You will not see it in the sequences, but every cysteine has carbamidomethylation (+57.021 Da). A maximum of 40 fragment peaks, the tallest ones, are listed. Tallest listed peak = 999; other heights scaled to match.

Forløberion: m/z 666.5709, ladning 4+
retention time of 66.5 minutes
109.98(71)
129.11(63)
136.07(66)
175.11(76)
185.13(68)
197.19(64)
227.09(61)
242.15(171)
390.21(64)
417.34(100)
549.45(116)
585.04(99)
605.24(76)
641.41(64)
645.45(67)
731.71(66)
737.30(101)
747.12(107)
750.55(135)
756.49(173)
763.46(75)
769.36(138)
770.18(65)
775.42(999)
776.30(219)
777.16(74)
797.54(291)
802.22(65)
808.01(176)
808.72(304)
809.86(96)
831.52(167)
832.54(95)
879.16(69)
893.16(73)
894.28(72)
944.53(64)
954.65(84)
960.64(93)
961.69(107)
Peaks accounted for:
* 175.11 = y1 +R
* 417.34 = y3 +LE
* 645.45 = y5 +LD
* 831.52 = y6 +W
* 960.64 = y7 +E
* 549.45 = y8++ +H
* 893.16 = y14++
* 961.69 = y15++ +H
* 737.30 = y18+++ +GTE
* 756.49 = y19+++ +G
* 129.11 = b2 +AG
* 242.15 = b3 +L
* 109.98 = H immonium
* 832.54 = y6 M+1
ID: AGLVGGGTEHACNLTQHEWLDLER, 0.99
Modified residues: only the fixed ones
Intensity explained: 29%
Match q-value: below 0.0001
Protein match: Uncharacterized protein (TGME49_245640, A0A125YPZ5)
Location: 354-377
Protein's organism: Toxoplasma gondii
Measured neutral mass: 2662.254 Da
Residues whose order the peaks leave open: A1-G2, V4-G5, G7-E9, A11-Q16, L20-D21, L22-E23

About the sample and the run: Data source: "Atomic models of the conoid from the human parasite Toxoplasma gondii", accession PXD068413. This sample is of Toxoplasma gondii origin. The protease here was trypsin. Measured on Orbitrap Eclipse. Expect fragment mass errors of up to 0.5 m/z.